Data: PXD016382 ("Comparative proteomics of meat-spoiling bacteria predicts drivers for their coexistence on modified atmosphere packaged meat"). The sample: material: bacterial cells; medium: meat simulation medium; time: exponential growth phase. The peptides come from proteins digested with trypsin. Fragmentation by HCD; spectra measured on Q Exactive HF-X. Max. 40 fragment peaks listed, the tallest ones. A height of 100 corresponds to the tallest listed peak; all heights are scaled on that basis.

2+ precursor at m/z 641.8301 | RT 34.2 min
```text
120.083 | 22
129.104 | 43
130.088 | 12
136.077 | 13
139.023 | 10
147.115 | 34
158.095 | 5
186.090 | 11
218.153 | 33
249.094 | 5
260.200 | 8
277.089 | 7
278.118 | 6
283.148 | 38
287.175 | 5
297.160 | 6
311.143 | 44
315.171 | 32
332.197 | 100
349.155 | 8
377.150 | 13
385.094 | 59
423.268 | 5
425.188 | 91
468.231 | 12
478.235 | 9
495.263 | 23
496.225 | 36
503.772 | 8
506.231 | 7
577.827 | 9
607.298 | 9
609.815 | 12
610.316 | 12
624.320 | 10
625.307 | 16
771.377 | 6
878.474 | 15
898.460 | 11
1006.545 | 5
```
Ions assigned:
m/z 147.115: y1
m/z 260.200: y2
m/z 878.474: y8
m/z 277.089: b2
m/z 129.104: y1-H2O
m/z 130.088: y1-NH3
m/z 495.263: b5-CH4SO
m/z 249.094: a2
m/z 136.077: imm Y
Match: M(+15.99)EKPGSYDVLK [90%]
Molecular formula: C56H91N13O19S
Monoisotopic mass: 1281.6275 Da
Share of listed intensity explained: 20%
Organism: Carnobacterium maltaromaticum
Neutral mass: 1281.646 Da